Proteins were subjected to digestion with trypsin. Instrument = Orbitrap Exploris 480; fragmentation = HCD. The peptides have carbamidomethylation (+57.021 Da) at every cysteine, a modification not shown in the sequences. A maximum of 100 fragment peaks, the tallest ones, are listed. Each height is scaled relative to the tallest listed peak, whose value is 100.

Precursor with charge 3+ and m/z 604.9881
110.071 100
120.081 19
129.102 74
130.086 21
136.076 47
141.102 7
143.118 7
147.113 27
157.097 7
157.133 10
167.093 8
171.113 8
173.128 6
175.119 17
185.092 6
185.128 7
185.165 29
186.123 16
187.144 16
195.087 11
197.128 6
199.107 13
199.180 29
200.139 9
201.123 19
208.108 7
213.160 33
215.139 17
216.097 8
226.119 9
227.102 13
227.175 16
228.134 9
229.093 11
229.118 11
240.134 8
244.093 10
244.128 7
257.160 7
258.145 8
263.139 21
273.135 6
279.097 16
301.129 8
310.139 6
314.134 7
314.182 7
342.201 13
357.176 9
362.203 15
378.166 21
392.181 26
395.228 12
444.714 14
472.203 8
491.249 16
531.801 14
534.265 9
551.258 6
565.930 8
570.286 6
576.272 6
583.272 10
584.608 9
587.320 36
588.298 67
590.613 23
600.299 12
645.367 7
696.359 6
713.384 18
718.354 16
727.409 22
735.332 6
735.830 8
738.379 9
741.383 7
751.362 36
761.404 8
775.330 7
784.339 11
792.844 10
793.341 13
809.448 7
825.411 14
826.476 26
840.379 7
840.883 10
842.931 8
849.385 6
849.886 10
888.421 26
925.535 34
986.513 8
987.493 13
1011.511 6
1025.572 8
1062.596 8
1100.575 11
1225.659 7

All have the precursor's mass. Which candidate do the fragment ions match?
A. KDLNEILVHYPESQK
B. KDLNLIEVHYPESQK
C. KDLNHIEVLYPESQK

Chosen: A (KDLNEILVHYPESQK). Matched b and y fragment ions: 17 for A, 15 for B and 10 for C.

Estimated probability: 0.99
Marked peaks: 110.071 imm H | 129.102 y1-H2O | 130.086 y1-NH3 | 136.076 imm Y | 147.113 y1 | 185.165 int LV-CO | 199.180 int IL-CO | 200.139 int LN-CO | 201.123 int DL-CO | 213.160 int LV | 216.097 int SQ | 226.119 b2-H2O | 227.102 b2-NH3 | 227.175 int IL | 228.134 int LN | 229.118 int DL | 244.093 int NE | 244.128 b2 | 257.160 y2-H2O | 258.145 y2-NH3 | 273.135 int HY-CO | 301.129 int HY | 314.134 int PES | 357.176 int LNE | 362.203 y3 | 444.714 y7²⁺ | 472.203 int DLNE | 491.249 y4 | 531.801 b9²⁺ | 570.286 y5-H2O | 583.272 b5-NH3 | 588.298 y5 | 600.299 b5 | 696.359 b6-NH3 | 713.384 b6 | 751.362 y6 | 809.448 b7-NH3 | 825.411 b14-NH3²⁺ | 842.931 y14²⁺ | 888.421 y7 | 925.535 b8 | 987.493 y8 | 1062.596 b9 | 1100.575 y9 | 1225.659 b10